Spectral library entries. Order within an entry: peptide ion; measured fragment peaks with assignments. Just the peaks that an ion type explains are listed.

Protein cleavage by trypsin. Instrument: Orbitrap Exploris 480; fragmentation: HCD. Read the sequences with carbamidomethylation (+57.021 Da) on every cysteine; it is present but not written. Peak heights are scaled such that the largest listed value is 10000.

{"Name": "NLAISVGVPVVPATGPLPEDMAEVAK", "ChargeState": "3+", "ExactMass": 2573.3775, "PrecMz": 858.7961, "msms": [[129.102, 750, "y1-H2O"], [141.102, 776, "int. PA-CO"], [147.113, 890, "y1"], [155.081, 974, "int. GP"], [169.097, 1815, "int. PA"], [169.133, 1454, "int. VP-CO"], [183.149, 1545, "int. PL-CO"], [197.128, 3689, "int. VP"], [200.139, 2988, "a2"], [211.143, 840, "int. PL"], [218.150, 1111, "y2"], [228.134, 6001, "b2"], [252.134, 830, "int. PAT-H2O"], [256.129, 605, "int. TGP"], [270.145, 1674, "int. PAT"], [296.197, 3271, "int. VPV"], [299.171, 6382, "b3"], [317.217, 660, "y3"], [327.165, 1160, "int. PATG"], [343.196, 712, "int. SVGV"], [353.218, 1241, "int. VGVP"], [412.255, 2145, "b4"], [481.276, 596, "b5-H2O"], [495.233, 2141, "y9++"], [537.303, 1151, "int. PATGPL"], [580.345, 1448, "b6-H2O"], [637.369, 654, "b7-H2O"], [648.338, 746, "y6"], [655.377, 1527, "b7"], [726.454, 625, "a8"], [736.436, 1892, "b8-H2O"], [754.452, 2810, "b8"], [754.874, 807, "y15-NH3++"], [910.976, 769, "y18++"], [911.477, 1320, "y18++ isotope"], [950.567, 851, "b10"], [989.458, 10000, "y9"], [1049.632, 856, "b11"], [1199.597, 4194, "y11"], [1256.620, 2881, "y12"], [1357.668, 1476, "y13"], [1507.749, 836, "y15-H2O"], [1525.755, 5928, "y15"], [1526.760, 6113, "y15 isotope"]]}
ID confidence: almost certain

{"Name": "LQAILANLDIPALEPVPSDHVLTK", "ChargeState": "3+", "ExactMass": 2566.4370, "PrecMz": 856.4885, "msms": [[102.055, 489, "Imm-E"], [141.102, 606, "int. PA-CO"], [169.097, 1901, "int. PA"], [169.133, 2130, "int. PV-CO"], [185.128, 610, "int. AI"], [197.128, 1542, "int. PV"], [213.159, 442, "int. VL"], [225.123, 808, "b2-NH3"], [228.135, 583, "int. NL"], [242.149, 5210, "b2"], [248.160, 439, "y2"], [282.181, 1414, "int. IPA"], [298.211, 774, "int. AIL"], [299.170, 515, "int. LAN"], [313.186, 5811, "b3"], [343.160, 756, "int. NLD"], [361.243, 473, "y3"], [398.276, 977, "a4"], [411.223, 3245, "int. PALE"], [414.197, 1207, "int. ANLD"], [426.271, 2637, "b4"], [448.744, 2017, "y8++"], [539.354, 732, "b5"], [546.805, 760, "y10++"], [597.370, 1093, "y5"], [602.319, 595, "y11-H2O++"], [607.342, 455, "int. PALEPV"], [610.395, 657, "b6"], [707.411, 580, "b7-NH3"], [724.439, 652, "b7"], [751.912, 2297, "y14++"], [799.430, 453, "y7"], [808.457, 793, "y15++"], [837.525, 577, "b8"], [896.482, 7417, "y8"], [935.520, 656, "b9-NH3"], [952.547, 2310, "b9"], [995.554, 538, "y9"], [1015.042, 446, "y19++"], [1048.604, 771, "b10-NH3"], [1065.630, 2074, "b10"], [1071.599, 477, "y20++"], [1092.604, 10000, "y10"], [1203.636, 811, "y11-H2O"], [1221.645, 1672, "y11"], [1233.718, 789, "b12"], [1334.732, 720, "y12"], [1405.770, 556, "y13"], [1502.819, 6460, "y14"]]}
ID confidence: almost certain

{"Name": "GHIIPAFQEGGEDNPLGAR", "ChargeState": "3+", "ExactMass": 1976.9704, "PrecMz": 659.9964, "msms": [[101.071, 2089, "Imm-Q"], [102.055, 1177, "Imm-E"], [120.081, 10000, "Imm-F"], [175.119, 1808, "y1"], [195.091, 1041, "b2"], [257.165, 743, "y5++"], [303.178, 1631, "y3"], [308.171, 3208, "b3"], [327.130, 747, "int. DNP"], [421.256, 3110, "b4"], [513.313, 2856, "y5"], [589.347, 4312, "b6"], [627.354, 1639, "y6"], [736.414, 2236, "b7"], [742.385, 1707, "y7"], [846.469, 2817, "b8-H2O"], [928.450, 1458, "y9"], [985.469, 4121, "y10"], [1114.514, 2333, "y11"]]}
ID confidence: almost certain

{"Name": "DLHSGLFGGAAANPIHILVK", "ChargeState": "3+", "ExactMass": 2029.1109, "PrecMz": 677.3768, "msms": [[110.072, 4316, "Imm-H"], [120.081, 4812, "Imm-F"], [129.103, 2947, "y1-H2O"], [130.086, 1924, "y1-NH3"], [147.113, 4319, "y1"], [186.087, 1516, "int. AN"], [201.124, 1503, "a2"], [246.181, 1470, "y2"], [257.125, 1200, "int. AAN"], [359.265, 1078, "y3"], [366.177, 3086, "b3"], [410.279, 2013, "y7++"], [442.717, 1180, "b9++"], [467.296, 956, "y8++"], [472.348, 902, "y4"], [478.232, 2637, "b10++"], [513.754, 1699, "b11++"], [574.371, 1246, "int. PIHIL"], [609.410, 2400, "y5"], [623.313, 1580, "b6"], [673.441, 1595, "int. PIHILV"], [722.490, 920, "y6"], [770.383, 1932, "b7"], [819.546, 10000, "y7"], [827.409, 981, "b8"], [884.431, 5654, "b9"], [933.593, 4275, "y8"], [955.467, 6338, "b10"], [1004.622, 2817, "y9"], [1026.501, 3528, "b11"], [1075.662, 1069, "y10"], [1097.532, 1943, "b12"], [1211.592, 1536, "b13"]]}
ID confidence: almost certain